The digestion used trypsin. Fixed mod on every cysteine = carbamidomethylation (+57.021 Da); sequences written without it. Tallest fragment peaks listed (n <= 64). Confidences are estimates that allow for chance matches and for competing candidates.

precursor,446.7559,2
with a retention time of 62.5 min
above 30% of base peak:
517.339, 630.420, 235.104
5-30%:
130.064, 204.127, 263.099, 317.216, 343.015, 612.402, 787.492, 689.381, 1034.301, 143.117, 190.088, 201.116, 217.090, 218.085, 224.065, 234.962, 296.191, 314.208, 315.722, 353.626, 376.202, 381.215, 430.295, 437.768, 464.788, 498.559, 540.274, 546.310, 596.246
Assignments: 204.127 -> y2 +GK; 317.216 -> y3 +I; 430.295 -> y4 +L; 517.339 -> y5 +S; 630.420 -> y6 +L; 315.722 -> y6^2; 263.099 -> b2 +DF; 689.381 -> b6; 612.402 -> y6-18; 235.104 -> a2; 437.768 -> p-18^2; 296.191 -> internal-LSL-18; 314.208 -> internal-LSL
Peptide call: DFLSLIGK 99%
Modified residues: none; Molecular formula: C42H69N9O12; Calculated mass: 891.5066 Da; Share of listed intensity explained: 62%; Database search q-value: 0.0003; Neutral mass: 891.497 Da; Order not shown by the fragments: D1-F2, G7-K8